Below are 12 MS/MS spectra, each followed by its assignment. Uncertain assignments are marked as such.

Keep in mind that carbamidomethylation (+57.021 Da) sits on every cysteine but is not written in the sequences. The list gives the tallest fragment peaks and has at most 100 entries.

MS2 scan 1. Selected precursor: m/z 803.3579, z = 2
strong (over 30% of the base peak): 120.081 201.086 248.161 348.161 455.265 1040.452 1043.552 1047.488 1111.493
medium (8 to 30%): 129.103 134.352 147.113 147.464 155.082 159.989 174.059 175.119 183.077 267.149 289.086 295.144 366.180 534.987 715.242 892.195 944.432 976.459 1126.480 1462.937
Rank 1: EAFFADM[+15.9949]DASGSITK 90%
Mass error: -1.0 ppm | From protein: Rapamycin-insensitive companion of mTOR (LOC113494981, A0A7E5VM20) | Residues the ladder does not order: E1-A2, D6-I13
Matched peaks: 120.08 imm F | 129.10 y1-H2O+ | 147.11 y1+ | 183.08 b2-H2O+ | 201.09 b2+ | 248.16 y2+ | 348.16 b3+ | 366.18 int. AFF | 976.46 y10-CH4SO+ | 1040.45 y10+ | 1111.49 y11+

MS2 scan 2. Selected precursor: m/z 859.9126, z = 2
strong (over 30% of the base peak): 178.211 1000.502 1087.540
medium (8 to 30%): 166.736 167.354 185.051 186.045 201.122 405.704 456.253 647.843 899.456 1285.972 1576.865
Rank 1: ISSTNESTSENITHAK 90%
Mass error: -0.7 ppm | From protein: Polyhomeotic-proximal chromatin protein-like isoform X1 (LOC113507882, A0A7E5X2I8) | Residues the ladder does not order: I1-S2, S3-E6, S9-I12, T13-K16
Matched peaks: 201.12 b2+ | 456.25 y4+ | 899.46 y8+ | 1000.50 y9+ | 1087.54 y10+

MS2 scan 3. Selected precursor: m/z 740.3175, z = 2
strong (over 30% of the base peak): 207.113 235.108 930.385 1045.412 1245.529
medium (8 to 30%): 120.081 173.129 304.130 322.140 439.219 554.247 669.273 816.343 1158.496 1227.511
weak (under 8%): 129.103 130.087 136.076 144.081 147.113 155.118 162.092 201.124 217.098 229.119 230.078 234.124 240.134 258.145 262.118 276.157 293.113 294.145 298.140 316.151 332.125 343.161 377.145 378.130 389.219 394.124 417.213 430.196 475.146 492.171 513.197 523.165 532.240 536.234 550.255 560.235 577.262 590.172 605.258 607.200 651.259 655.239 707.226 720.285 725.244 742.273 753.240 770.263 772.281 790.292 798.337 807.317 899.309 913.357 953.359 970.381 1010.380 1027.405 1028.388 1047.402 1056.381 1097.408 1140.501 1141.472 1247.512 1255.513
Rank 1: SFSLDNFDDYEK 99%
Mass error: +0.2 ppm | From protein: Tubulin--tyrosine ligase-like protein 12 (LOC113504841, A0A7E5WS43) | Residues the ladder does not order: S1-F2
Matched peaks: 120.08 imm F | 129.10 y1-H2O+ | 130.09 y1-NH3+ | 136.08 imm Y | 147.11 y1+ | 173.13 int. SL-CO | 201.12 int. SL | 207.11 a2+ | 217.10 b2-H2O+ | 229.12 int. LD | 230.08 int. DN | 234.12 int. NF-CO | 235.11 b2+ | 258.15 y2-H2O+ | 262.12 int. NF | 276.16 y2+ | 293.11 int. YE | 294.15 a3+ | 298.14 int. SLD-H2O | 304.13 b3-H2O+ | 316.15 int. SLD | 322.14 b3+ | 343.16 int. LDN | 377.15 int. DNF | 378.13 int. FDD | 394.12 int. DDY | 417.21 b4-H2O+ | 430.20 int. SLDN | 439.22 y3+ | 492.17 int. DNFD | 523.17 int. DDYE | 532.24 b5-H2O+ | 536.23 y4-H2O+ | 550.26 b5+ | 554.25 y4+ | 651.26 y5-H2O+ | 669.27 y5+ | 798.34 y6-H2O+ | 816.34 y6+ | 913.36 y7-NH3+ | 930.39 y7+ | 1027.41 y8-H2O+ | 1028.39 y8-NH3+ | 1045.41 y8+ | 1141.47 y9-NH3+ | 1158.50 y9+ | 1227.51 y10-H2O+ | 1245.53 y10+

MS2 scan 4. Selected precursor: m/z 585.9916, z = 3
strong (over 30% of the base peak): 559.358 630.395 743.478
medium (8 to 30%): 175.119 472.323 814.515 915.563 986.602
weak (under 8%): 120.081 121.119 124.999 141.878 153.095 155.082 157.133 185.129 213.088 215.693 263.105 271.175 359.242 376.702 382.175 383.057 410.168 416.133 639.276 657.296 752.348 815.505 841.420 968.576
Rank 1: DGPSAGATIATALASLALR 99%
Mass error: +0.2 ppm | From protein: Lon protease homolog, mitochondrial (LOC113493795, A0A7E5VH18) | Residues the ladder does not order: D1-I9, A17-L18
Matched peaks: 155.08 int. GP | 157.13 int. IA-CO | 175.12 y1+ | 185.13 int. IA | 271.18 y2-NH3+ | 359.24 y3+ | 410.17 b5-H2O+ | 472.32 y4+ | 559.36 y5+ | 630.40 y6+ | 639.28 b8-H2O+ | 743.48 y7+ | 814.52 y8+ | 915.56 y9+ | 986.60 y10+

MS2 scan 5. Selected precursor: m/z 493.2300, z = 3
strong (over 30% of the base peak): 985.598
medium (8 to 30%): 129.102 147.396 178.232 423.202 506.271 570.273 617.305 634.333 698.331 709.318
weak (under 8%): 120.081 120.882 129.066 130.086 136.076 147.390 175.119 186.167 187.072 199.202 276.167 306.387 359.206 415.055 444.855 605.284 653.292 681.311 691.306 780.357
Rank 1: KYSSGEGAQFM[+15.9949]TR 99%
Mass error: +1.0 ppm | Residues the ladder does not order: K1-G7
Matched peaks: 120.08 imm F | 136.08 imm Y | 175.12 y1+ | 276.17 y2+ | 359.21 y3-CH4SO+ | 423.20 y3+ | 506.27 y4-CH4SO+ | 570.27 y4+ | 634.33 y5-CH4SO+ | 681.31 y5-NH3+ | 691.31 b7-H2O+ | 698.33 y5+ | 709.32 b7+ | 780.36 b8+

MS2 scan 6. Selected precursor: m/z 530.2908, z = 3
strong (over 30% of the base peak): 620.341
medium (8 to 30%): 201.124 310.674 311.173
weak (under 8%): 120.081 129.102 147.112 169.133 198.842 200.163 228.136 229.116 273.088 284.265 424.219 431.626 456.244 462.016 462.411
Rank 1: DLLNLEGTIPVNYK 90%
Mass error: -0.2 ppm | Residues the ladder does not order: D1-L2, L3-N4, L5-I9, P10-V11, N12-Y13
Matched peaks: 129.10 y1-H2O+ | 147.11 y1+ | 201.12 a2+ | 228.14 int. LN | 229.12 b2+ | 310.67 y5++ | 311.17 int. PVN | 424.22 y3+ | 456.24 b4+ | 620.34 y5+

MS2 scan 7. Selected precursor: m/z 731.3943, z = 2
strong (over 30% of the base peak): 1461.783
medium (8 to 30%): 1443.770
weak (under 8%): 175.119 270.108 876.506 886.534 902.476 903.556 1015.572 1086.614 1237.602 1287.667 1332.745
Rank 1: ESAAAEAFAVALRR 60%
Matched peaks: 175.12 y1+ | 270.11 b3-H2O+ | 886.53 y8-NH3+ | 903.56 y8+ | 1015.57 y9-NH3+ | 1086.61 y10-NH3+ | 1287.67 b13+ | 1332.75 y13+ | 1461.78 precursor+

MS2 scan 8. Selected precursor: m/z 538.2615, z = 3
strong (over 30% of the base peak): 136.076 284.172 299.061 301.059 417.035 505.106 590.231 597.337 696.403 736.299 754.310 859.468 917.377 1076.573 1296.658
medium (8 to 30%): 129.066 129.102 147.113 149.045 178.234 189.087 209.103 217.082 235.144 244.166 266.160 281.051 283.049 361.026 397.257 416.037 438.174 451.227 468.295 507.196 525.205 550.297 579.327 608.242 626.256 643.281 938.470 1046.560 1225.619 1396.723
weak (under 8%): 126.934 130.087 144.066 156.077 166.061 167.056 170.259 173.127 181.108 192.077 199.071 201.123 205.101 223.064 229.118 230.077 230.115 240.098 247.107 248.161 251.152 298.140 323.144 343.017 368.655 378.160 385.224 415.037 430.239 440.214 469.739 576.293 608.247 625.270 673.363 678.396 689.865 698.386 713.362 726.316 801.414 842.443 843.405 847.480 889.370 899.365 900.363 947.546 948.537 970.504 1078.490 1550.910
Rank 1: AHNDSTQYVEALHK 99%
Mass error: -0.9 ppm | From protein: Carnitine O-palmitoyltransferase 2, mitochondrial (LOC113497138, A0A7E5VVG3) | Residues the ladder does not order: A1-H2
Matched peaks: 129.10 y1-H2O+ | 130.09 y1-NH3+ | 136.08 imm Y | 147.11 y1+ | 181.11 a2+ | 189.09 int. ST | 201.12 int. VE-CO | 209.10 b2+ | 229.12 int. VE | 230.08 int. ND | 230.12 int. TQ | 251.15 int. LH | 266.16 y2-H2O+ | 284.17 y2+ | 323.14 b3+ | 368.66 b7-H2O++ | 397.26 y3+ | 430.24 y7++ | 438.17 b4+ | 451.23 int. EALH | 468.30 y4+ | 507.20 b5-H2O+ | 525.21 b5+ | 579.33 y5-H2O+ | 597.34 y5+ | 608.24 b6-H2O+ | 626.26 b6+ | 678.40 y6-H2O+ | 696.40 y6+ | 726.32 a7+ | 736.30 b7-H2O+ | 754.31 b7+ | 842.44 y7-NH3+ | 859.47 y7+ | 899.37 b8-H2O+ | 917.38 b8+ | 970.50 y8-NH3+

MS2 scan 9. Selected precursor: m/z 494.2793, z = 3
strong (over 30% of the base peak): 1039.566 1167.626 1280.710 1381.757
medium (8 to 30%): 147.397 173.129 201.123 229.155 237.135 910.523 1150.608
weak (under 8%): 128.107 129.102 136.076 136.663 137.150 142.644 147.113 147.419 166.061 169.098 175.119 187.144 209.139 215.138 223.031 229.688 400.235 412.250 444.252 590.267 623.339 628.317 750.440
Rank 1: VTLQESPGRIPAGR 55%; or VTIQESPGRIPAGR 40%
I/L variants: identical fragment masses.
Matched peaks, taking the likeliest candidate: 169.10 int. PA | 173.13 a2+ | 175.12 y1+ | 187.14 int. TL-CO | 201.12 b2+ | 215.14 int. TL | 400.24 y4+ | 412.25 y8++ | 910.52 y9+ | 1039.57 y10+ | 1150.61 y11-NH3+ | 1167.63 y11+ | 1280.71 y12+ | 1381.76 y13+

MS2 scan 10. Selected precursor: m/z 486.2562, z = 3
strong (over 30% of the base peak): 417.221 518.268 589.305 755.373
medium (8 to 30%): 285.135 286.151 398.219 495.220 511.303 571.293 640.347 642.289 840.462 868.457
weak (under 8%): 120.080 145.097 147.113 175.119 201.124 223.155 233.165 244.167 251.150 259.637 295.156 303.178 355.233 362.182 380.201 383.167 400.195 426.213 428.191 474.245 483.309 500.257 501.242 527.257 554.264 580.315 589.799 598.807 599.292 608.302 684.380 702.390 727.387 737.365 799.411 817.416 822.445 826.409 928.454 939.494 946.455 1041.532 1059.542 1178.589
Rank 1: IFHLEDIATNQR 99%
Mass error: -0.2 ppm | From protein: LMBR1 domain-containing protein 2 homolog isoform X1 (LOC113495073, A0A7E5VMR1) | Residues the ladder does not order: I1-F2
Matched peaks: 120.08 imm F | 175.12 y1+ | 223.16 int. HL-CO | 233.17 a2+ | 251.15 int. HL | 259.64 y4++ | 285.14 int. FH | 286.15 y2-NH3+ | 295.16 y5++ | 303.18 y2+ | 398.22 b3+ | 400.20 y3-NH3+ | 417.22 y3+ | 483.31 a4+ | 495.22 int. HLED | 500.26 y4-H2O+ | 501.24 y4-NH3+ | 511.30 b4+ | 518.27 y4+ | 571.29 y5-H2O+ | 589.31 y5+ | 589.80 y10-H2O++ | 598.81 y10++ | 640.35 b5+ | 684.38 y6-H2O+ | 702.39 y6+ | 737.37 b6-H2O+ | 755.37 b6+ | 799.41 y7-H2O+ | 817.42 y7+ | 840.46 a7+ | 868.46 b7+ | 928.45 y8-H2O+ | 939.49 b8+ | 946.46 y8+ | 1041.53 y9-H2O+ | 1059.54 y9+ | 1178.59 y10-H2O+

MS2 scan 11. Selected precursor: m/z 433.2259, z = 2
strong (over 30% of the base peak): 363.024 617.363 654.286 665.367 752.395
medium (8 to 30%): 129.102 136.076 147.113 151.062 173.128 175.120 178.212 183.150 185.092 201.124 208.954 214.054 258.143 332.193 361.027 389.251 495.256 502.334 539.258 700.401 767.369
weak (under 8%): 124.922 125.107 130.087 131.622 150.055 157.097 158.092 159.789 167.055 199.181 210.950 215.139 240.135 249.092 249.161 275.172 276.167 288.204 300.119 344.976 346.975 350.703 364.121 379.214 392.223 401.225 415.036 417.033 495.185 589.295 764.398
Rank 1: TM[+15.9949]DILTR 99%
Mass error: -0.3 ppm | From protein: Cytochrome P450 306a1 (LOC113504562, A0A7E5WPN3) | Residues the ladder does not order: none
Matched peaks: 158.09 y1-NH3+ | 175.12 y1+ | 185.09 b2-CH4SO+ | 249.09 b2+ | 276.17 y2+ | 300.12 b3-CH4SO+ | 364.12 b3+ | 389.25 y3+ | 401.23 precursor-CH4SO++ | 502.33 y4+ | 617.36 y5+ | 700.40 y6-CH4SO+ | 764.40 y6+

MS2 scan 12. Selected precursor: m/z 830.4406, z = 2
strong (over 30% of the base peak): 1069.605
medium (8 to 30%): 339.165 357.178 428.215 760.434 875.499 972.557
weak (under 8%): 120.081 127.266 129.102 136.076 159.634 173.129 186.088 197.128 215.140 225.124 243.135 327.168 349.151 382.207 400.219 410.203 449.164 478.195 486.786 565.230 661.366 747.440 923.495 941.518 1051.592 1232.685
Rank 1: EINAYPPGAGPLAVYK 90%
Mass error: -0.1 ppm | Residues the ladder does not order: E1-I2, G8-A9, G10-K16
Matched peaks: 129.10 y1-H2O+ | 136.08 imm Y | 186.09 int. NA | 215.14 a2+ | 225.12 b2-H2O+ | 243.14 b2+ | 339.17 b3-H2O+ | 349.15 int. NAY | 357.18 b3+ | 400.22 a4+ | 410.20 b4-H2O+ | 428.22 b4+ | 486.79 y10++ | 747.44 y7+ | 875.50 y9+ | 972.56 y10+ | 1069.61 y11+ | 1232.69 y12+

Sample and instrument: Species in the dataset: Spodoptera frugiperda and Trichoplusia ni. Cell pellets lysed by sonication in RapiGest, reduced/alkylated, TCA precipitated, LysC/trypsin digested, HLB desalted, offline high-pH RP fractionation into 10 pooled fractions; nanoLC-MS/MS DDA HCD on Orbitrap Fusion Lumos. Protein cleavage by trypsin. Charge deconvolution was applied to those fragments whose charge was readable.